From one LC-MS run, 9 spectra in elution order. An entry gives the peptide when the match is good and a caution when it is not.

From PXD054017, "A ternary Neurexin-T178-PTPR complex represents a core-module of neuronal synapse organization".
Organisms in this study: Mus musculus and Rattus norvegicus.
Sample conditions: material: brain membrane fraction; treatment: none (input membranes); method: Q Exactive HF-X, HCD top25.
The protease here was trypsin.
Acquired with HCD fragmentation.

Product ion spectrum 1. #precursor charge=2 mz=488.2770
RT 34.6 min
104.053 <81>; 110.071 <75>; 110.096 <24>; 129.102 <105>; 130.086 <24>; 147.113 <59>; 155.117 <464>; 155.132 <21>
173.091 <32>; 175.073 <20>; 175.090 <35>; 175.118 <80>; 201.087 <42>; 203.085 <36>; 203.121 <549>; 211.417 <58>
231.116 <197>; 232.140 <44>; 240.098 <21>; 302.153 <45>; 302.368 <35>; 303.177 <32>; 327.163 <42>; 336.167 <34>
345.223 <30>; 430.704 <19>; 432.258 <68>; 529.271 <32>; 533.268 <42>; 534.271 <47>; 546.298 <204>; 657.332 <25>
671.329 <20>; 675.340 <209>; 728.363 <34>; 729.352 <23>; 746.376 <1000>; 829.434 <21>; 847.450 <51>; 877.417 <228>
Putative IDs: none found

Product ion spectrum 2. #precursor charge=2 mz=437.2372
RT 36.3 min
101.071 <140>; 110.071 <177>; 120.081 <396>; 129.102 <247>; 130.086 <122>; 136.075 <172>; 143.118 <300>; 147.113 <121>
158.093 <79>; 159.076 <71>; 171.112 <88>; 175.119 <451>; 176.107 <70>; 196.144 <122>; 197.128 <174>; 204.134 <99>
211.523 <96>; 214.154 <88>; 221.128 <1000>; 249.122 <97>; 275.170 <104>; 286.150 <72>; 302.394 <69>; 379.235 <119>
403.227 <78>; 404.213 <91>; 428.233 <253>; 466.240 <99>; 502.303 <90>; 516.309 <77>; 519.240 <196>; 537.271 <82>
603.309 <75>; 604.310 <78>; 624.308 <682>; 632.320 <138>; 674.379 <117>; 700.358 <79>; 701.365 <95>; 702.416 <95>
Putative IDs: {"QILDEAGK": "secure, 98%"}
Monoisotopic mass: 872.4603 Da
Ion assignments: 428.233 [p-H2O++], 129.102 [y1-H2O], 519.240 [y5], 101.071 [a1], 632.320 [y6], 130.086 [y1-NH3], 147.113 [y1], 275.170 [y3], 204.134 [y2], 404.213 [y4], 214.154 [a2]

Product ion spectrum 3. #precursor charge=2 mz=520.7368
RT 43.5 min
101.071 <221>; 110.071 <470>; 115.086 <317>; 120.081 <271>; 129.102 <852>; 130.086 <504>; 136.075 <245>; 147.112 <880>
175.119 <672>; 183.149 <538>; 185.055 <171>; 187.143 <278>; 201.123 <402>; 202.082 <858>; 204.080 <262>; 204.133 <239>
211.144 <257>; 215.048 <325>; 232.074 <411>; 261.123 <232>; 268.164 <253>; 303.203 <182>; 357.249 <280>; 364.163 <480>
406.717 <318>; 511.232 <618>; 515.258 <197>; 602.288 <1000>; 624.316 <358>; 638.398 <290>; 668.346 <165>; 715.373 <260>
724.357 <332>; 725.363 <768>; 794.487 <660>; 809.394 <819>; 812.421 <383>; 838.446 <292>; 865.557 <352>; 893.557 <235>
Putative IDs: {"AC[Carbamidomethyl]GQIFC[Carbamidomethyl]GK": "secure, 98%"}
Monoisotopic mass: 1039.4579 Da
Ion assignments: 147.112 [y1], 129.102 [y1-H2O], 809.394 [y7], 511.232 [y4], 130.086 [y1-NH3], 364.163 [y3], 232.074 [b2], 624.316 [y5], 120.081 [Imm-F], 204.080 [a2], 204.133 [y2], 101.071 [Imm-Q]

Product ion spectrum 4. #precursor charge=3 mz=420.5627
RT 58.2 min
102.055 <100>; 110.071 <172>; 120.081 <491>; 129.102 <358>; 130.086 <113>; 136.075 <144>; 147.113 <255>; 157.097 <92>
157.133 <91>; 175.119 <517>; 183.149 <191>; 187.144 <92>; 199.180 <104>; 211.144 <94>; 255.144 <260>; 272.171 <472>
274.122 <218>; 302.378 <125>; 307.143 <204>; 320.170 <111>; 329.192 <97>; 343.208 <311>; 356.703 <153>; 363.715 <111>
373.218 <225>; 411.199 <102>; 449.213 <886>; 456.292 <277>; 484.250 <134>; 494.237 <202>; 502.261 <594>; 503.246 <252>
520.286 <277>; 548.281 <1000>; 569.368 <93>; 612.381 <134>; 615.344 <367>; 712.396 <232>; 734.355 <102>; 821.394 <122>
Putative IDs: {"RYEVPLETPR": "secure, 99%"}
Monoisotopic mass: 1258.6670 Da
Ion assignments: 548.281 [b4], 449.213 [b3], 502.261 [y4], 175.119 [y1], 272.171 [y2], 615.344 [y5], 520.286 [a4], 255.144 [y2-NH3], 712.396 [y6], 373.218 [y3], 183.149 [int. PL-CO], 356.703 [y6++], 136.075 [Imm-Y], 484.250 [y4-H2O], 320.170 [b2], 102.055 [Imm-E], 211.144 [int. PL]

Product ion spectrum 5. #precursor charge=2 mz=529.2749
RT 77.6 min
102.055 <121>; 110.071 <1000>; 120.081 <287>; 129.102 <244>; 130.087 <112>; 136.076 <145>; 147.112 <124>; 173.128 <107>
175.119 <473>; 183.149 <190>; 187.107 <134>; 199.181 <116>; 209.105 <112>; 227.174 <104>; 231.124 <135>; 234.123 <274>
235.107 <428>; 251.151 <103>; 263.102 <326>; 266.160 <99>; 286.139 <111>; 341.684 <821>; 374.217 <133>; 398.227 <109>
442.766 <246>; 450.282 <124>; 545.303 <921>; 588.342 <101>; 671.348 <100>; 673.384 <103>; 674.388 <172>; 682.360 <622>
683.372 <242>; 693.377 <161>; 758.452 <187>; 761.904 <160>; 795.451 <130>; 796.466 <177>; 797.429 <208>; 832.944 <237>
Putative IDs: no peptide assigned

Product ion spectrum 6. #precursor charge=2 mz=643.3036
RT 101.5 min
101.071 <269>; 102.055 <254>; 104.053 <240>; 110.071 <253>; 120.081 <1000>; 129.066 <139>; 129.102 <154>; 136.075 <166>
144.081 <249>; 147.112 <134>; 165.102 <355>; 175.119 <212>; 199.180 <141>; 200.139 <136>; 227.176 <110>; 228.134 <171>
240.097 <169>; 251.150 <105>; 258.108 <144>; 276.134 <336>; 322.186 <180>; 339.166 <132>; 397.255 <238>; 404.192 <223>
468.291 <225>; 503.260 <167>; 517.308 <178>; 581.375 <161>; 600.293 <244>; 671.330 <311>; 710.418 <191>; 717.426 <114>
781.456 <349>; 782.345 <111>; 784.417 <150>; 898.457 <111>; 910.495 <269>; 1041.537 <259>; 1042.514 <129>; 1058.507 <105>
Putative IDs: {"ENGSNLAFMFR": "secure, 98%"}
Monoisotopic mass: 1284.5921 Da
Ion assignments: 120.081 [Imm-F], 671.330 [y5], 102.055 [a1], 600.293 [y4], 104.053 [Imm-M], 175.119 [y1], 322.186 [y2], 784.417 [y6], 1042.514 [y9], 898.457 [y7]
Probably co-isolated: FQQVQEQMEAEIAHLK (3+, m/z 643.66): 147.112 [y1], 276.134 [b2], 397.255 [y3], 404.192 [b3], 468.291 [y4], 503.260 [b4], 581.375 [y5], 710.418 [y6], 781.456 [y7], 910.495 [y8], 1041.537 [y9]

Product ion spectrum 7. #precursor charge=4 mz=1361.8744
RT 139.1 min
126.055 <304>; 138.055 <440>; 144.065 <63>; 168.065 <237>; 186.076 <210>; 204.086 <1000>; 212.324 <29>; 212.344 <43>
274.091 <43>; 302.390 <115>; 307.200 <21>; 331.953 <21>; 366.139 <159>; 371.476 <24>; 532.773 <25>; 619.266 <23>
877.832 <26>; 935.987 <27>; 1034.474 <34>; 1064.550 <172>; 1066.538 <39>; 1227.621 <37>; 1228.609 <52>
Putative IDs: none found

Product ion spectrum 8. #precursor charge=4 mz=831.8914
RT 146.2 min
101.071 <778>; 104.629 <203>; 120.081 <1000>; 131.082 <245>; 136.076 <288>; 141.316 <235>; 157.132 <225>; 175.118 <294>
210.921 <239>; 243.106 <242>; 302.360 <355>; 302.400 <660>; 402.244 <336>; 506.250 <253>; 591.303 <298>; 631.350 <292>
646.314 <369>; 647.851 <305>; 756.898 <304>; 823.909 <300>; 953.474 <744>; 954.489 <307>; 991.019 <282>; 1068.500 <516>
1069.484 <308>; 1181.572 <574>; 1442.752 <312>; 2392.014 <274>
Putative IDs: {"ASQFTGYAQHDAQEFMAFLLDGLHEDLNR": "probable, 90%"}
Monoisotopic mass: 3323.5306 Da
Ion assignments: 120.081 [Imm-F], 101.071 [Imm-Q], 953.474 [y8], 1181.572 [y10], 1068.500 [y9], 646.314 [y5], 402.244 [y3], 954.489 [y8 iso1], 756.898 [y13++], 591.303 [y10++], 175.118 [y1], 136.076 [Imm-Y], 131.082 [a2]

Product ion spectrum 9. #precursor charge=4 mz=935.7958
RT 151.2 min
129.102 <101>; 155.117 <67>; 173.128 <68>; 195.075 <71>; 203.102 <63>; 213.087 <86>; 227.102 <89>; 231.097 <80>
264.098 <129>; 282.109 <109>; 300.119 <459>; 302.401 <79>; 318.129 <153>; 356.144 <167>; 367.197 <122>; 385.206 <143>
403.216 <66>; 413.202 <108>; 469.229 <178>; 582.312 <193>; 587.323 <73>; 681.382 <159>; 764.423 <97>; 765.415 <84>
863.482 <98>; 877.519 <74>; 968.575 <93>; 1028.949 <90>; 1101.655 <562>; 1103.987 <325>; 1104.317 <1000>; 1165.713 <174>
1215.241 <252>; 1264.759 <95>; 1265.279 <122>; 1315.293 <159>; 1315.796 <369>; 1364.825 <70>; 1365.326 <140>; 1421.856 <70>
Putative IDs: {"ETSIPEELLVTVVKPGLPTIADLYVLLPLPRPTR": "probable, 90%"}
Monoisotopic mass: 3739.1539 Da
Ion assignments: 1104.317 [y30+++ iso1], 1101.655 [y20++], 300.119 [b3-H2O], 1315.796 [y24++ iso1], 1103.987 [y30+++], 1215.241 [y22++], 582.312 [int. PEELL], 469.229 [int. IPEE], 1165.713 [y21++], 356.144 [int. PEE], 1315.293 [y24++], 681.382 [int. PEELLV], 318.129 [b3], 1365.326 [y25++ iso1], 1265.279 [y23++ iso1], 413.202 [b4-H2O], 1264.759 [y23++], 213.087 [b2-H2O], 231.097 [b2], 1364.825 [y25++], 203.102 [a2]